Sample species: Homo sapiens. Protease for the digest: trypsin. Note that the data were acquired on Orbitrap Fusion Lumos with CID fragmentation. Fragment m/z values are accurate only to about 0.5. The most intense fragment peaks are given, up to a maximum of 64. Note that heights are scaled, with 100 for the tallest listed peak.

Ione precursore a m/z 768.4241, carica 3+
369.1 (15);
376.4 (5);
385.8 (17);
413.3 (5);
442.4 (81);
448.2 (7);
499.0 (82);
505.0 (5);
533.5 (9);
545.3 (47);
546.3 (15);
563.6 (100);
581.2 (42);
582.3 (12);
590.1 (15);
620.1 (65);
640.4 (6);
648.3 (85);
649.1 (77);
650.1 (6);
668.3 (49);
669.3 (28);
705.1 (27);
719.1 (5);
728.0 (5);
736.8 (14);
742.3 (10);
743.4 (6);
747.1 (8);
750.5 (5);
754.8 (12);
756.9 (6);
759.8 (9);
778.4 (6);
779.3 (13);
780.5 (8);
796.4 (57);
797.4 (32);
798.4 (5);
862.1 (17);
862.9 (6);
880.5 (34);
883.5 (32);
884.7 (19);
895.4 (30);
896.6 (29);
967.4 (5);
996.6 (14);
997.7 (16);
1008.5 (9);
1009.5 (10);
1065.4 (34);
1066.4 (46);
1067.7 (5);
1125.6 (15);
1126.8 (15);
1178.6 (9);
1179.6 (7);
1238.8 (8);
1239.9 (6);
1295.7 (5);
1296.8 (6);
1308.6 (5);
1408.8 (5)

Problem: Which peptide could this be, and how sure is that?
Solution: (+229.16)-VTDPQLLELGLVQSPDGHR (99%)

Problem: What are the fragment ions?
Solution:
mz,ion
369.1,y(3)+
581.2,y(5)+
668.3,y(6)+
796.4,y(7)+
895.4,y(8)+
448.2,y(8)++
1008.5,y(9)+
505.0,y(9)++
533.5,y(10)++
1178.6,y(11)+
590.1,y(11)++
545.3,b(3)+
385.8,b(5)++
883.5,b(6)+
442.4,b(6)++
499.0,b(7)++
1125.6,b(8)+
1238.8,b(9)+
620.1,b(9)++
1295.7,b(10)+
648.3,b(10)++
1408.8,b(11)+
705.1,b(11)++
754.8,b(12)++
862.1,b(14)++
778.4,y(7)-H2O+
779.3,y(7)-NH3+
996.6,b(7)+ or b(17)++
1065.4,y(10)+ or b(18)++
546.3,b(3)+ 13C
582.3,y(5)+ 13C
669.3,y(6)+ 13C
780.5,y(7)-NH3+ 13C
797.4,y(7)+ 13C
1179.6,y(11)+ 13C
1239.9,b(9)+ 13C

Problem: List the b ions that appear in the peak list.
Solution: b3, b5, b6, b7, b8, b9, b10, b11, b12 and b14.

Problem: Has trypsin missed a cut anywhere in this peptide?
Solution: None present.

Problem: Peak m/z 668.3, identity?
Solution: The identity of the m/z 668.3 peak is y(6)+: the last 6 residues (SPDGHR), charge 1+.